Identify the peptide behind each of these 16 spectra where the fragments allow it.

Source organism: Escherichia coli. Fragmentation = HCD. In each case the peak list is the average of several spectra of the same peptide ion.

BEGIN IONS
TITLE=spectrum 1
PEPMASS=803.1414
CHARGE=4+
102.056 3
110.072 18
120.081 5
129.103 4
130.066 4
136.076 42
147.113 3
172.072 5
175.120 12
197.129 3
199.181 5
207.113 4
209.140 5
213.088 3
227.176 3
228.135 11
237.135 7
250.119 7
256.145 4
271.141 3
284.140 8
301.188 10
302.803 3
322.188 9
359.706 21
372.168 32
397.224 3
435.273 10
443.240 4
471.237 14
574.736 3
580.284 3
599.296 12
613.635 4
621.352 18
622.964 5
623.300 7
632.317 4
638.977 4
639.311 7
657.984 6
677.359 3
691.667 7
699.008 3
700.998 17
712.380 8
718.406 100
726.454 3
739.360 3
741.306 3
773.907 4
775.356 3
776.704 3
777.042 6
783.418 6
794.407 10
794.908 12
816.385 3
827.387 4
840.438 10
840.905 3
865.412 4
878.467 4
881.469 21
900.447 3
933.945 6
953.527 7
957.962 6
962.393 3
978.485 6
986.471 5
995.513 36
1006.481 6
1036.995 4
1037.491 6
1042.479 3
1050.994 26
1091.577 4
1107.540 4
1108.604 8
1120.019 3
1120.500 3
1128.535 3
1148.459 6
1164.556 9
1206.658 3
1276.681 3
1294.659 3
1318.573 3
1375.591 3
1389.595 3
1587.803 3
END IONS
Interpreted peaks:
718.41,y5
136.08,imm Y
372.17,b3
1050.99,b19^2+
881.47,y6
359.71,y5^2+
621.35,y4
110.07,imm H
701.00,b19^3+
471.24,b4
175.12,y1
599.30,b5
794.91,b14^2+ isotope
228.14,int(VQ)
840.44,b8
794.41,b14^2+
435.27,y3
322.19,y2
712.38,b6
284.14,int(PW)
953.53,b9
237.14,int(HV)
639.31,b17^3+ isotope
657.98,b18^3+
957.96,b17^2+
777.04,b21^3+
783.42,b7
120.08,imm F
209.14,int(HV-28)
986.47,b18^2+
1107.54,b20^2+
638.98,b17^3+
443.24,a4
207.11,a2
256.15,int(PW-28)
102.06,imm E
397.22,int(PWL)
1042.48,b19-17^2+
213.09,int(PD)
1120.02,y18-18^2+
1587.80,b14
900.45,b16^2+
1120.50,y18-17^2+
Top candidate: YAHVQIAGLPDRHEPDDGEIN[Deamidated]YPWLFR
ID confidence: 0.99
Competing matches: nothing close
Mods: deamidation on N21
Cleavages seen: 19 of 26
Protein match: 2-oxo-tetronate isomerase (otnI, Q46891)

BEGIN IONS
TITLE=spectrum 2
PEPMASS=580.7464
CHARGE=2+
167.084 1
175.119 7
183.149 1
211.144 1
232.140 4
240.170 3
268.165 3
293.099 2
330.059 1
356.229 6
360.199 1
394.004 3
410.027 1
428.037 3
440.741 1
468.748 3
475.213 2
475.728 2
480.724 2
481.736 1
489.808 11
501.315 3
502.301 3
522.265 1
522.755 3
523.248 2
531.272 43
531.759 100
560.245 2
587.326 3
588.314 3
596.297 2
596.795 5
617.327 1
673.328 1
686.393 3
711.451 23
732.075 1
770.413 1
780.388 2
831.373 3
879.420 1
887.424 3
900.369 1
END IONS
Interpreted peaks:
175.12,y1
232.14,y2
900.37,y8
Top candidate: YPDDSTYSGR
ID confidence: 0.90
Competing matches: nothing close
Mods: none
Cleavages seen: 3 of 9
Protein match: Glycogen phosphorylase (glgP, P0AC86)

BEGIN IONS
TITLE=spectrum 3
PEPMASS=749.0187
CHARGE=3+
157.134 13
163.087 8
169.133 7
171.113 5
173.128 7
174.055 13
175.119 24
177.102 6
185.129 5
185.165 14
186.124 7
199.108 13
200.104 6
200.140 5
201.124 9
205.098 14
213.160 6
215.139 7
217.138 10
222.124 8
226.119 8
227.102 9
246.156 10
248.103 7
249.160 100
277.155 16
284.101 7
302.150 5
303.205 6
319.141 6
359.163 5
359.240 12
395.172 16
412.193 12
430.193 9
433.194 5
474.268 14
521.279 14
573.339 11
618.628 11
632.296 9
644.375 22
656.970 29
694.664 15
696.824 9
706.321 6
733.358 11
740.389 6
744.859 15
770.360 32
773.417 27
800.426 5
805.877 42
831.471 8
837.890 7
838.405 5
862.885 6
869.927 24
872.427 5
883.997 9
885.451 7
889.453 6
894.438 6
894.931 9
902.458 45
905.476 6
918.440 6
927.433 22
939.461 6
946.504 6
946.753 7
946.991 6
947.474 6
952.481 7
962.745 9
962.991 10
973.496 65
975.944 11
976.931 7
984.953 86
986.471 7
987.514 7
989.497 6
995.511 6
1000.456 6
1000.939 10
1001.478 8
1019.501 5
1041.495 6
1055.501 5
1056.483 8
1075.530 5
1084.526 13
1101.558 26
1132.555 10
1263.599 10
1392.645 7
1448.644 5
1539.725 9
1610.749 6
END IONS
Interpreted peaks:
249.16,a2
984.95,y17^2+
805.88,y14^2+
770.36,y13^2+
656.97,y17^3+
869.93,y15^2+
927.43,y16^2+
277.16,b2
694.66,y18^3+
521.28,y5
618.63,y16^3+
733.36,y7
975.94,y17-18^2+
1132.56,y10
1263.60,y11
696.82,y12^2+
430.19,int(N[Deamidated]DKA)
632.30,y11^2+
1539.73,y13
1392.65,y12
303.21,y3
918.44,y16-18^2+
889.45,y8
1610.75,y14
862.89,b14^2+
1000.46,b17^2+
1041.50,y18^2+
872.43,y8-17
359.16,int(N[Deamidated]DK)
1075.53,y9
Top candidate: YIN[Deamidated]DKAFEMGWRPDMSGVK
ID confidence: 0.99
Competing matches: nothing close
Mods: deamidation on N3
Cleavages seen: 15 of 18
Protein match: Glutamate synthase [NADPH] small chain (gltD, P09832)

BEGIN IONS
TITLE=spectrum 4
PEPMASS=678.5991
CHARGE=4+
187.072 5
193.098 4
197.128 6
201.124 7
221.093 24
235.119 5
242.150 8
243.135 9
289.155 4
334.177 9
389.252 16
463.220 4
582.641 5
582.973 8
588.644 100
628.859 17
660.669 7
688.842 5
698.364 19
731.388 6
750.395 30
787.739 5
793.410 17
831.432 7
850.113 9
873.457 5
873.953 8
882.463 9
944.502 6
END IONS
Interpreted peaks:
588.64,y15^3+
750.40,y20^3+
221.09,b2
698.36,y18^3+
628.86,y10^2+
793.41,y21^3+
389.25,y3
882.46,y15^2+
334.18,b3
850.11,y23^3+
243.14,int(LE)
873.95,y15-17^2+
660.67,y17^3+
731.39,y19^3+
944.50,y8
873.46,y15-18^2+
235.12,int(PH)
187.07,int(EG)
193.10,a2
463.22,b4
Top candidate: YGLEGVITDPHTGDRRPLTEDTLR
ID confidence: 0.90
Competing matches: nothing close
Mods: none
Cleavages seen: 11 of 23
Protein match: Putative glutamate--cysteine ligase 2 (ybdK, P77213)

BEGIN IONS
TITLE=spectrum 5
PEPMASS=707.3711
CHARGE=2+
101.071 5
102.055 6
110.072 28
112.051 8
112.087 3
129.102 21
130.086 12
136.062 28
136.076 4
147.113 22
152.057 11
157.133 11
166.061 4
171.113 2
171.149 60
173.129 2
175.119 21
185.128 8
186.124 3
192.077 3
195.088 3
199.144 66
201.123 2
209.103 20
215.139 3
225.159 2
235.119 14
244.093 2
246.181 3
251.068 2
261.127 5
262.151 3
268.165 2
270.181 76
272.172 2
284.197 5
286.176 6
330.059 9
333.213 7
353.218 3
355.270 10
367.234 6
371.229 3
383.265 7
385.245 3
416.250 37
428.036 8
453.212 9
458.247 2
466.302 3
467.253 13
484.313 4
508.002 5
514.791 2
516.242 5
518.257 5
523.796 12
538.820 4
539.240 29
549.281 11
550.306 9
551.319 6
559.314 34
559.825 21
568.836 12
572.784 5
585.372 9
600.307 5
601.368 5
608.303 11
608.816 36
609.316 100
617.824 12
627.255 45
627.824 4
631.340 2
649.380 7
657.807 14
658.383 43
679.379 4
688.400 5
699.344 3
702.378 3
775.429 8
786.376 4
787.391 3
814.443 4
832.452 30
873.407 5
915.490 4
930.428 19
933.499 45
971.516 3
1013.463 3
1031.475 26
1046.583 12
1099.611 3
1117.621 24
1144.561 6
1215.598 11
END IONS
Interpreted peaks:
270.18,b3
199.14,b2
171.15,a2
933.50,y10-98
658.38,precursor-98^2+
416.25,y4-98
559.31,y12-98^2+
832.45,y9-98
1031.48,y10
1117.62,y12-98
147.11,y1
129.10,y1-18
559.83,y12-98^2+ isotope
930.43,y9
467.25,y10-98^2+
523.80,y11-98^2+
1046.58,y11-98
130.09,y1-17
608.30,y12^2+
1215.60,y12
157.13,int(AL-28)
355.27,a4
185.13,int(AL)
775.43,y8-98
333.21,y3
383.27,b4
1144.56,y11
286.18,int(ALT)
688.40,y7-98
284.20,int(VAL)
516.24,y10^2+
873.41,y8
601.37,y6-98
572.78,y11^2+
786.38,y7
484.31,b5
787.39,y7 isotope
385.25,int(VALT)
246.18,y2
1013.46,y10-18
215.14,int(LT)
466.30,b5-18
186.12,int(GK)
699.34,y6
268.17,int(ALT-18)
171.11,int(VA)
Top candidate: VVALTGSSGKT[Phospho]SVK
ID confidence: 0.90
Competing matches: VVALTGSSGKTS[Phospho]VK (prob. 0.05)
Mods: phosphorylation on T11
Cleavages seen: 10 of 13
Protein match: UDP-N-acetylmuramoyl-tripeptide--D-alanyl-D-alanine ligase (murF, P11880)

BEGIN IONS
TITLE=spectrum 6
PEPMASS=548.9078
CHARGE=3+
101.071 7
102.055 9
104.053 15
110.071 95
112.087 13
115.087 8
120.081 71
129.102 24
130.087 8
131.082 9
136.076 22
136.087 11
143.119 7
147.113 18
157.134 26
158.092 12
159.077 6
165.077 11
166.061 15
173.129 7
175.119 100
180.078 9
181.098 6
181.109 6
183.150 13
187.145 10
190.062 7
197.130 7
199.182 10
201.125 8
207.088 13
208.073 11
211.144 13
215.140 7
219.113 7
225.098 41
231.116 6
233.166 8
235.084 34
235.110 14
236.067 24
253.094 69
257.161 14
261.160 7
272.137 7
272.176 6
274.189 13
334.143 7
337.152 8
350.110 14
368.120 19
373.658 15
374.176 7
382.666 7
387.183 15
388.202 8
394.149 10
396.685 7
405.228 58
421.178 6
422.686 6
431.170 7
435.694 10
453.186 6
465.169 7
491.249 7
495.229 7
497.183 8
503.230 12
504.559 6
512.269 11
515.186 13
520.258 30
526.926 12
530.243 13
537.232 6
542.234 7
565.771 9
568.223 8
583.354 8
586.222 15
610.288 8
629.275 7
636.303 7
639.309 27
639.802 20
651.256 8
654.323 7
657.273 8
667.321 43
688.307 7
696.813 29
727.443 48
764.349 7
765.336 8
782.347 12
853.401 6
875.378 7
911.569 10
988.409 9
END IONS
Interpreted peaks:
175.12,y1
110.07,imm H
120.08,imm F
253.09,b2
405.23,y3
667.32,y5
225.10,a2
235.08,b2-18
520.26,y4
696.81,y12^2+
639.31,y11^2+
639.80,y11^2+ isotope
368.12,b3
104.05,imm M
586.22,b5
350.11,b3-18
257.16,y2-17
515.19,b4
112.09,imm R-17
274.19,y2
530.24,y9^2+
158.09,y1-17
503.23,y4-17
394.15,y6-17^2+
565.77,y10^2+
497.18,b4-18
388.20,y3-17
568.22,b5-18
765.34,y13^2+
657.27,b6
334.14,int(DFA)
875.38,y7
629.28,a6
688.31,y12-17^2+
219.11,int(FA)
231.12,int(MV)
Top candidate: DHDFAAIADFDMVR and a sodium ion in place of a proton (+21.982 Da), position not fixed by the fragments
ID confidence: 0.99
Competing matches: nothing close
Protein match: Purine nucleoside phosphorylase DeoD-type (deoD, P0ABP8)

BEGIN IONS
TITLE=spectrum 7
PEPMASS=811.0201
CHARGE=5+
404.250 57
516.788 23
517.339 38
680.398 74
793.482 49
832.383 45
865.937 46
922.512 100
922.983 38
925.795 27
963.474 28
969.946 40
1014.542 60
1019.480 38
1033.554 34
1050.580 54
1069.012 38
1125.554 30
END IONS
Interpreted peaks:
680.40,y6
404.25,y4
1050.58,y9
793.48,y7
832.38,b13^2+
969.95,b15^2+
1019.48,b16^2+
1069.01,b17^2+
517.34,y5
1033.55,y9-17
1125.55,b18^2+
963.47,b24^3+
516.79,y9-18^2+
Top candidate: YGENPNRLQHYYQFQVVIKPSPDNIQELYLGSLK
ID confidence: 0.90
Competing matches: nothing close
Mods: none
Cleavages seen: 11 of 33
Protein match: Glycine--tRNA ligase alpha subunit (glyQ, P00960)

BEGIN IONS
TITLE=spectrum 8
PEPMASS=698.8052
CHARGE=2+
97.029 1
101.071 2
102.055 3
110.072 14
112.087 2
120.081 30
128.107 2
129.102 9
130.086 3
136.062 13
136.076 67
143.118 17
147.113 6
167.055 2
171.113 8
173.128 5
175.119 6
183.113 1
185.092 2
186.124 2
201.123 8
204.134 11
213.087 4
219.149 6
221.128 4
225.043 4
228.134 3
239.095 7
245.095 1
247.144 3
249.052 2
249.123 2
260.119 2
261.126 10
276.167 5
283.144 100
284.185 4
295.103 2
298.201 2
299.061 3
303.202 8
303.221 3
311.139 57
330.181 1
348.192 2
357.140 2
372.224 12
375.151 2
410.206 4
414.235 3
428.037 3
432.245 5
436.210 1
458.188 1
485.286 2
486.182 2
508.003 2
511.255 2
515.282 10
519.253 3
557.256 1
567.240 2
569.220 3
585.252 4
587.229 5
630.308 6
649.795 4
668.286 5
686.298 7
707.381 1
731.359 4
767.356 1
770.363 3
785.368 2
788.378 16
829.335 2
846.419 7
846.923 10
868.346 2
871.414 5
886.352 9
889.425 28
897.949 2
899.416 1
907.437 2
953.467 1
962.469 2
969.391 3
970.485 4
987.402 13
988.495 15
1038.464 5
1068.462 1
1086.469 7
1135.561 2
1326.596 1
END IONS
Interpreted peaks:
283.14,a2
136.08,imm Y
311.14,b2
120.08,imm F
889.43,y9-98
788.38,y8-98
988.50,y10-98
987.40,y9
204.13,y2
515.28,y5-98
886.35,y8
129.10,y1-18
201.12,int(VT)
303.20,y3
1086.47,y10
147.11,y1
219.15,int(FV-28)
630.31,y6-98
432.25,y4
173.13,int(VT-28)
410.21,b3
731.36,y7-98
130.09,y1-17
414.24,y4-18
102.06,imm E
247.14,int(FV)
969.39,y9-18
186.12,y2-18
829.34,y7
868.35,y8-18
260.12,int(TGT)
511.26,b4
375.15,int(TGTD)
1135.56,y11-98
348.19,int(FVT)
330.18,int(FVT-18)
183.11,int(VT-18)
1068.46,y10-18
Top candidate: YFVTGTDT[Phospho]EVGK
ID confidence: 0.95
Competing matches: nothing close
Mods: phosphorylation on T8
Cleavages seen: 8 of 11
Protein match: ATP-dependent dethiobiotin synthetase BioD 1 (bioD1, P13000)

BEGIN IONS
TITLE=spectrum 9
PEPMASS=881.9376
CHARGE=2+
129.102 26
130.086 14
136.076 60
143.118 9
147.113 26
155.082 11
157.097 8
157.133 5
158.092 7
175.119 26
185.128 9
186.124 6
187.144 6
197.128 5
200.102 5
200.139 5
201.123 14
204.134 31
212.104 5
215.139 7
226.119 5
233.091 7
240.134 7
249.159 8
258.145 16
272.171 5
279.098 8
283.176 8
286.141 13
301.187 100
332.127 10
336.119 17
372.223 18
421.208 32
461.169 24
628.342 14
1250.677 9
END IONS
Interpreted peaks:
301.19,y3
136.08,imm Y
204.13,y2
147.11,y1
129.10,y1-18
461.17,int(PSM[Oxidation]E)
372.22,y4
336.12,b3
628.34,y7
130.09,y1-17
286.14,int(N[Deamidated]GL)
155.08,int(PG)
332.13,int(PSM[Oxidation])
1250.68,y13-64
283.18,y3-18
279.10,b2
240.13,int(AAP)
186.12,y2-18
200.10,int(QA)
226.12,int(APG)
Top candidate: YN[Deamidated]GLPSM[Oxidation]EILGQAAPGK
ID confidence: 0.90
Competing matches: nothing close
Mods: deamidation on N2 and oxidation on M7
Cleavages seen: 7 of 16
Protein match: Multidrug efflux pump subunit AcrB (acrB, P31224)

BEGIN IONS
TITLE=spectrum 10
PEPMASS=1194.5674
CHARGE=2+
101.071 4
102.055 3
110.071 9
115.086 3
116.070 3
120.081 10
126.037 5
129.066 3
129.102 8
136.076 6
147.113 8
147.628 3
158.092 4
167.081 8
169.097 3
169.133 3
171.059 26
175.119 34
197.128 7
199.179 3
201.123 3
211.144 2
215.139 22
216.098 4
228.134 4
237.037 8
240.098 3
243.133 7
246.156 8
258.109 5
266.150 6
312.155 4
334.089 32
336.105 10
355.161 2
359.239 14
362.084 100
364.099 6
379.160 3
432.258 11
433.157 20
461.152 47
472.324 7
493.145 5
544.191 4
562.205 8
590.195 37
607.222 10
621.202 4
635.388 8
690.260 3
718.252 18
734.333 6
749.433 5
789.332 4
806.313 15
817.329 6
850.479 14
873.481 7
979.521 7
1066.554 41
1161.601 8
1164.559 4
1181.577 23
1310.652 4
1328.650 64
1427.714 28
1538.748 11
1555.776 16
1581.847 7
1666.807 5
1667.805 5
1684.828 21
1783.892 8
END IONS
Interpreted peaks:
1328.65,y11
1066.55,y9
175.12,y1
1427.71,y12
1181.58,y10
215.14,a2
1684.83,y14
433.16,int(DSET)
1555.78,y13
850.48,y7
359.24,y3
1538.75,y13-17
120.08,imm F
246.16,y2
1783.89,y15
635.39,y5
472.32,y4
979.52,y8
243.13,b2
136.08,imm Y
258.11,int(EQ)
1667.81,y14-17
749.43,y6
1666.81,y14-18
1164.56,y10-17
216.10,int(TN)
158.09,y1-17
228.13,int(QV)
101.07,imm Q
240.10,int(EQ-18)
102.06,a1
379.16,int(TNY)
211.14,int(IP)
Top candidate: EIPC[Hex]VEQVFDSETNYILAR
ID confidence: 0.99
Competing matches: nothing close
Mods: a hexose on C4
Cleavages seen: 16 of 18
Protein match: Histidinol-phosphate aminotransferase (hisC, P06986)

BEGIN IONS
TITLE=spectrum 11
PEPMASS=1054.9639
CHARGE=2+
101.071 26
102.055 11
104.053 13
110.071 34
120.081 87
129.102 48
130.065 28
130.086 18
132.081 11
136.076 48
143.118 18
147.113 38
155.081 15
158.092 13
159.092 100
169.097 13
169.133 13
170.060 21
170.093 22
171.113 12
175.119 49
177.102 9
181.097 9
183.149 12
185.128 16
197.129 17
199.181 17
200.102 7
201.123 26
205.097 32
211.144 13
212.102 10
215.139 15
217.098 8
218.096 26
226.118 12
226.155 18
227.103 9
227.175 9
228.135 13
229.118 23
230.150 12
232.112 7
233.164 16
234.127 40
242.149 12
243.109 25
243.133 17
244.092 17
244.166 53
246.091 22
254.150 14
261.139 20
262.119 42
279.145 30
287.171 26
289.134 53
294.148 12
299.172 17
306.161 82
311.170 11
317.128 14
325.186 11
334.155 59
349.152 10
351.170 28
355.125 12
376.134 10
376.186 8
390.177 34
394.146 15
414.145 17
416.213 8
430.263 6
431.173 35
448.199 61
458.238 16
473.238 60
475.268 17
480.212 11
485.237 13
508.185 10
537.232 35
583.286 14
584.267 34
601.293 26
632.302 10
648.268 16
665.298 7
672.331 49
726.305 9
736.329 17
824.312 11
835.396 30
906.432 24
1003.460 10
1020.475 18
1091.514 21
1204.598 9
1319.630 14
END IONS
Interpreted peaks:
159.09,imm W
120.08,imm F
306.16,a2
448.20,b3
473.24,y5-64
334.16,b2
672.33,y7-64
136.08,imm Y
129.10,y1-18
147.11,y1
537.23,y5
431.17,b3-17
835.40,y8-64
351.17,y3
287.17,y3-64
601.29,y6-64
101.07,imm Q
906.43,y9-64
1091.51,y11-64
1020.48,y10-64
130.09,y1-17
244.09,int(GEG)
299.17,int(LAN)
736.33,y7
648.27,y6-17
394.15,int(MFD)
1319.63,y13-64
104.05,imm M
230.15,y2-64
294.15,y2
102.06,imm E
480.21,y4
824.31,b6-17
349.15,int(NAY)
508.19,int(NMFD)
726.31,b5
1204.60,y12-64
376.19,int(FDL)
416.21,y4-64
665.30,y6
Top candidate: WFNMFDLANAYAQGEGM[Oxidation]K
ID confidence: 0.99
Competing matches: nothing close
Mods: oxidation on M17
Cleavages seen: 10 of 17
Protein match: Isocitrate lyase (aceA, P0A9G6)

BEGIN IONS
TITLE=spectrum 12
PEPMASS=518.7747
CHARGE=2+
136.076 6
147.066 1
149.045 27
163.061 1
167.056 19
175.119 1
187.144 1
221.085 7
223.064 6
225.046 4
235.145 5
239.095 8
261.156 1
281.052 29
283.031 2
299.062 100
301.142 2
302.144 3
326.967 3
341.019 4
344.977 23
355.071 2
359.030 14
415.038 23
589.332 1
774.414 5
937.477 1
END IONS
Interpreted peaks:
136.08,imm Y
774.41,y8
235.15,a2
302.14,b3-18
937.48,y9
261.16,y3
589.33,y6
Top candidate: VYGQTNIGGK
ID confidence: 0.90
Competing matches: nothing close
Mods: none
Cleavages seen: 4 of 9
Protein match: Glycerol kinase (glpK, P0A6F3)

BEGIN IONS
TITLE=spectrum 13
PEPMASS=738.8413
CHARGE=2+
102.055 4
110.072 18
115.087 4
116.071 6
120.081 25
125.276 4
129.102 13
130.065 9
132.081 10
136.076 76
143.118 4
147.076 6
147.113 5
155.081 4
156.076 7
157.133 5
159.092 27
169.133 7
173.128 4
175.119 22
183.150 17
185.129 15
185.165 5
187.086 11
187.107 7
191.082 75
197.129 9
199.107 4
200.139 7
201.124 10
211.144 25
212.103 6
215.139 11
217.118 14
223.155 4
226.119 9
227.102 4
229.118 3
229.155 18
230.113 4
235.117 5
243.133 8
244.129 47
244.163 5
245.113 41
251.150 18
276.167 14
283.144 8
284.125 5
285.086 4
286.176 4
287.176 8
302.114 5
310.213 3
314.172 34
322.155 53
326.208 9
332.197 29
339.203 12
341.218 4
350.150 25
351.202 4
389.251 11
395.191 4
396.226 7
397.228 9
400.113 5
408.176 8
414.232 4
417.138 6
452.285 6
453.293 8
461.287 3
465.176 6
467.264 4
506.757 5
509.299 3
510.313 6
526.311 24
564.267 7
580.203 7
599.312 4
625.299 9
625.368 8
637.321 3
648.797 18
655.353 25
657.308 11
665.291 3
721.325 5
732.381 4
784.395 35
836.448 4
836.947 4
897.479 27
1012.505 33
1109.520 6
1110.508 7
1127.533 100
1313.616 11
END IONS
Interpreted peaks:
1127.53,y9
136.08,imm Y
322.16,a2
784.40,y6
1012.51,y8
897.48,y7
159.09,imm W
655.35,y5
350.15,b2
526.31,y4
175.12,y1
648.80,y10-17^2+
251.15,int(HL)
110.07,imm H
276.17,y2
215.14,int(LT)
389.25,y3
657.31,y10^2+
1313.62,y10
201.12,int(DL-28)
197.13,int(LT-18)
243.13,int(LE)
580.20,b4
1110.51,y9-17
564.27,y9^2+
465.18,b3
417.14,int(WDD)
1109.52,y9-18
302.11,int(WD)
506.76,y8^2+
223.16,int(HL-28)
102.06,imm E
229.12,int(DL)
Top candidate: YWDDLEEHLTR
ID confidence: 0.99
Competing matches: nothing close
Mods: none
Cleavages seen: 10 of 10

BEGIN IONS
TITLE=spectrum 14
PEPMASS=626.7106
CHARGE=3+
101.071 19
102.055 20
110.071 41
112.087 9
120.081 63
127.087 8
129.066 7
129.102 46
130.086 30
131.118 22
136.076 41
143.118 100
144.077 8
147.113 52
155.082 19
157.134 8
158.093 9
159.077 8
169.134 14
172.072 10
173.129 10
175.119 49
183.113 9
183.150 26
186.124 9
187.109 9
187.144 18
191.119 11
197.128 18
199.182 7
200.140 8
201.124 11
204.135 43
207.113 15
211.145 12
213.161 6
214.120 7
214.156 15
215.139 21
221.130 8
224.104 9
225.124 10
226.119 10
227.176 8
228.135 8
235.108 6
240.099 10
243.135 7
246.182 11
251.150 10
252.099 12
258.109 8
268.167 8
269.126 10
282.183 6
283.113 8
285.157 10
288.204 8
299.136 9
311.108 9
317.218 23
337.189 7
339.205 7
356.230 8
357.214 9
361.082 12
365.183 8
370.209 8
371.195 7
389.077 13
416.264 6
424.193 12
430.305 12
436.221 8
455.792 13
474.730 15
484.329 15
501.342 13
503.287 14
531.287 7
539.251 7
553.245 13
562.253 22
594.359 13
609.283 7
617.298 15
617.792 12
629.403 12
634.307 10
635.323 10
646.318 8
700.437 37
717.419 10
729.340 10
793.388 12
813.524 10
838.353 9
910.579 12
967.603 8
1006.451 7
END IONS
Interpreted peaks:
147.11,y1
129.10,a2
204.14,y2
700.44,y7
130.09,y1-17
317.22,y3
101.07,imm Q
594.36,int(PIAQAL)
501.34,y5
455.79,y9^2+
430.31,y4
629.40,y6
910.58,y9
813.52,y8
269.13,int(NGP)
285.16,int(AVN)
186.12,y2-18
187.11,y2-17
268.17,int(GPI)
967.60,y10
339.21,int(GPIA)
282.18,int(PIA)
Top candidate: GVTKAVAAVNGPIAQALIGK
ID confidence: 0.99
Competing matches: nothing close
Mods: none
Cleavages seen: 10 of 19
Protein match: Enolase (eno, P0A6P9)

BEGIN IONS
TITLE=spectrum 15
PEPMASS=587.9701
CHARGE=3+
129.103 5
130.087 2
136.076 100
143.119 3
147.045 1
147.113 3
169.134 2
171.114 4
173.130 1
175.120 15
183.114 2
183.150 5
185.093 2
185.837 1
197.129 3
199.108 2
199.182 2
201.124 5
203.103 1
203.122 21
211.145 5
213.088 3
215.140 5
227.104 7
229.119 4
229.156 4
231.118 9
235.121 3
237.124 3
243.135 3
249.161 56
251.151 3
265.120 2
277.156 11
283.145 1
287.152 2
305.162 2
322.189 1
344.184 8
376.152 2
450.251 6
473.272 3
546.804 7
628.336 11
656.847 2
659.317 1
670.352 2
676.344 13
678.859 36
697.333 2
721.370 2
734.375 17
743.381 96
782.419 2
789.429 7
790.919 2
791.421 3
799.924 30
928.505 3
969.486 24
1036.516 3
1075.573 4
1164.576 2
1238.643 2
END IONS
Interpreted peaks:
136.08,imm Y
743.38,y11^2+
249.16,a2
678.86,y10^2+
799.92,y12^2+
734.38,y11-18^2+
175.12,y1
676.34,y5
277.16,b2
628.34,y9^2+
344.18,int(LET)
789.43,y6
546.80,y8^2+
227.10,int(PE)
450.25,y3
211.15,int(LP)
183.15,int(LP-28)
215.14,int(LE-28)
1075.57,y8-17
928.51,y7-17
243.14,int(LE)
237.12,int(TY-28)
473.27,y7^2+
791.42,y12-18^2+ isotope
790.92,y12-18^2+
305.16,y2-17
199.11,int(PE-28)
670.35,y10-17^2+
1238.64,y9-17
265.12,int(TY)
659.32,y5-17
322.19,y2
Top candidate: YLETYFRLPEQFR
ID confidence: 0.99
Competing matches: nothing close
Mods: none
Cleavages seen: 11 of 12
Protein match: Endoribonuclease YicC (yicC, P23839)

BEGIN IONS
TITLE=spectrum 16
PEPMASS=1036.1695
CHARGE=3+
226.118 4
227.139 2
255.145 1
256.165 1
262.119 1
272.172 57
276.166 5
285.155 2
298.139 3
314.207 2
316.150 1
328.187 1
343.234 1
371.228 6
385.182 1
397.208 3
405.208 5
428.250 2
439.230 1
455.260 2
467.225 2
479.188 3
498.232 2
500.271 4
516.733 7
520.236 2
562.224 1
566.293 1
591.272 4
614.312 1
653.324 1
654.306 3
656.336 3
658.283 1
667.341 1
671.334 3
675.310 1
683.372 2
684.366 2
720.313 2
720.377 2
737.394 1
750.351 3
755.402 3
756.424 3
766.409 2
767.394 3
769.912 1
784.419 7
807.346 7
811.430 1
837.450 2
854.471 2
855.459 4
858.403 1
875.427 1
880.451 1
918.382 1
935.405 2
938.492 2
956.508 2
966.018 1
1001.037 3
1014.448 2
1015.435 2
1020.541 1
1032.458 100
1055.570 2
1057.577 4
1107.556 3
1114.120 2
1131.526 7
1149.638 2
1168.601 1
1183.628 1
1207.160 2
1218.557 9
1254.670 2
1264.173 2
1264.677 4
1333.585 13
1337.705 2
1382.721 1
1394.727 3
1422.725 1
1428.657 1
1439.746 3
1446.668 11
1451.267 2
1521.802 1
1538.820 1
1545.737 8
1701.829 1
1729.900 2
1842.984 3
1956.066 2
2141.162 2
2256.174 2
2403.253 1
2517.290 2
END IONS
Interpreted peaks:
1032.46,y9
1333.59,y12
1446.67,y13
1218.56,y11
1545.74,y14
807.35,y7
516.73,y9^2+
1131.53,y10
276.17,y2
405.21,y3
591.27,y5
226.12,int(PQ)
298.14,int(LDS-18)
520.24,y4
935.41,y8
1015.44,y9-17
1014.45,y9-18
285.16,int(GAGV)
720.31,y6
1701.83,y16
328.19,int(VLD)
256.17,int(GVV)
614.31,b6
316.15,int(LDS)
1428.66,y13-18
918.38,y8-17
Top candidate: ALVENSIAT[Phospho]VQAGAGVVLDSVPQSEADETR
ID confidence: 0.80
Competing matches: ALVENS[Phospho]IATVQAGAGVVLDSVPQSEADETR (prob. 0.15)